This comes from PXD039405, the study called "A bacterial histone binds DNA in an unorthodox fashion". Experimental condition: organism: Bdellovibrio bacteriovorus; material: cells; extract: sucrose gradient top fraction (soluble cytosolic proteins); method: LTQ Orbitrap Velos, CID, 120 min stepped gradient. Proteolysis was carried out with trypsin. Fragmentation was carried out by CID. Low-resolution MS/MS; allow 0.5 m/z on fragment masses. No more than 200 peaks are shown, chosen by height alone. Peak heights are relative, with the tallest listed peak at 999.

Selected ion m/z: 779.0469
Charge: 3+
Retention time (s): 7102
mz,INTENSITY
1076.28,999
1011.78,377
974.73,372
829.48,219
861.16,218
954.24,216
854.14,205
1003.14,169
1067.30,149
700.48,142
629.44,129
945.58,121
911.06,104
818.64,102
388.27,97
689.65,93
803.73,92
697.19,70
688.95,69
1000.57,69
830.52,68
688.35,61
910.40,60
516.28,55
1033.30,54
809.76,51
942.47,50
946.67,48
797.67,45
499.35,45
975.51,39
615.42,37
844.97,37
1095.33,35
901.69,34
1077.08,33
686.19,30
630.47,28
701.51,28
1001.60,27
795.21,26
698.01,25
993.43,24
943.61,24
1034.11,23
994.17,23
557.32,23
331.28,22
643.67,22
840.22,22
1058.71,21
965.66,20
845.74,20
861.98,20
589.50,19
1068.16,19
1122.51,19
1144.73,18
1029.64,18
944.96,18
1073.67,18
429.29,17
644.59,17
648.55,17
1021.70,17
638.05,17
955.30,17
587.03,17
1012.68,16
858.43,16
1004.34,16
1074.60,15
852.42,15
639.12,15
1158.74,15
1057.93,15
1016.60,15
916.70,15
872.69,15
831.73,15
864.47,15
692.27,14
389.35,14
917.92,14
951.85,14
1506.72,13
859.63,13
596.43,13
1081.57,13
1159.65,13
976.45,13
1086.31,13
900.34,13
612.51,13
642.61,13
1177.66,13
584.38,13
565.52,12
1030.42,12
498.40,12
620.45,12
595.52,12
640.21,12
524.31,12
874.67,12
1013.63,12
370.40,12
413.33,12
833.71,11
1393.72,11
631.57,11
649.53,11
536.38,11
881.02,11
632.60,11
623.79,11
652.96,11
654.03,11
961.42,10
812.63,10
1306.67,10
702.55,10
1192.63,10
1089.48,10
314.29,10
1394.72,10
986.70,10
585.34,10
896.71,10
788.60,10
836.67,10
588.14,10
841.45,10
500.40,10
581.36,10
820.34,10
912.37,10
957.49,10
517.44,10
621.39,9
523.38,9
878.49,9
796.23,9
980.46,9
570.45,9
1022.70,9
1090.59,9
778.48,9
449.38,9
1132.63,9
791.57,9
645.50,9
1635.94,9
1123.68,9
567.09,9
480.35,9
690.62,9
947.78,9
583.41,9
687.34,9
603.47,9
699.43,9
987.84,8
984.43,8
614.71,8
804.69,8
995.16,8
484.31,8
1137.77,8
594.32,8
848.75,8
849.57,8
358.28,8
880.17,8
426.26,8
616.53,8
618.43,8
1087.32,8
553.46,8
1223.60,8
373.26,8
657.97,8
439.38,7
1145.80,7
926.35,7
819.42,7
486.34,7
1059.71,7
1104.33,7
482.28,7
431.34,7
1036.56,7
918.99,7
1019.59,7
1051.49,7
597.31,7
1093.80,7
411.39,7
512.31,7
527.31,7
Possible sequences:
#1 AIEDWDQYRESLEALQGPSK, probability 0.99
Chemical formula: C102H155N27O36
Theoretical neutral mass: 2334.1128 Da
Bonds covered: 13 of 19
Protein match: Malate dehydrogenase (mdh, Q6MM15)
Position in protein: 298-317
Species: Bdellovibrio bacteriovorus
Precursor neutral mass: 2334.119 Da
Order not fixed by the main ion series: A1-I2, Q7-S11, P18-S19
Labelled peaks: 331.28: y3, 388.27: y4, 389.35: y4 13C, 499.35: y5-NH3, 500.40: y5-NH3 13C, 516.28: y5, 517.44: y5 13C, 615.42: b5, 616.53: b5 13C, 629.44: y6, 630.47: y6 13C, 688.35: b11-H2O(2+), 700.48: y7, 701.51: y7 13C, 803.73: y14(2+), 818.64: b13(2+), 829.48: y8, 830.52: y8 13C, 844.97: b14-H2O(2+), 854.14: b14(2+), 861.16: y15(2+), 910.40: b15(2+), 942.47: y9, 943.61: y9 13C, 954.24: y16(2+), 965.66: b16-H2O(2+), 974.73: b16(2+), 993.43: a8, 994.17: b17-H2O(2+), 1003.14: b17(2+), 1011.78: y17(2+), 1067.30: y18-H2O(2+), 1076.28: y18(2+), 1095.33: b19(2+)